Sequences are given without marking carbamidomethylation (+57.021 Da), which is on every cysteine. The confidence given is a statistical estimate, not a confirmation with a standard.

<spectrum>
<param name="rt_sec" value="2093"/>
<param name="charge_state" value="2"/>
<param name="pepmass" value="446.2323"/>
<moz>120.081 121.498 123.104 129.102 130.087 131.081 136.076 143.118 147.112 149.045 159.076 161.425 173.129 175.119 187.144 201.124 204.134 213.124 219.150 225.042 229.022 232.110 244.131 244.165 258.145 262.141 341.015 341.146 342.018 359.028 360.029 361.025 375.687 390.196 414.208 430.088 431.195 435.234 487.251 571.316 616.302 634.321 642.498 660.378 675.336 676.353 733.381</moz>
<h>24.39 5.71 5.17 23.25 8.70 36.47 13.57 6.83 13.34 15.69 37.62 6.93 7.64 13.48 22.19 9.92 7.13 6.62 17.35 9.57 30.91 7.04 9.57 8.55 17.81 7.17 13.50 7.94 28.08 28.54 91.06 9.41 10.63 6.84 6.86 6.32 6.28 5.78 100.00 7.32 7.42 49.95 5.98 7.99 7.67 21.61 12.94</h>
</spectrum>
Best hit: SAVFPGEGK
Confidence in the match: 0.99
Mods: none
Molecular formula: C40H62N10O13
Matched intensity: 45%
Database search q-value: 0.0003
Measured neutral mass: 890.450 Da
Residues whose order the peaks leave open: S1-A2, G6-E7
Fragment annotation:
487.251	y(5)
634.321	y(6)
159.076	b(2)
131.081	a(2)
120.081	imm F
129.102	y(1)-H2O
258.145	b(3)
147.112	y(1)
733.381	y(7)
244.131	y(5)(2+)
130.087	y(1)-NH3
341.146	internal-PGEG
616.302	y(6)-H2O
204.134	y(2)
390.196	y(4)
431.195	internal-FPGE

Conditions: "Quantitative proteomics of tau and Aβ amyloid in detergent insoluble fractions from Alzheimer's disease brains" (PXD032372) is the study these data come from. Material from Homo sapiens was analysed. Experimental condition: material: frontal cortex; clinical group: Alzheimer's disease. Enzyme: trypsin. Data were collected with HCD fragmentation on Orbitrap Eclipse.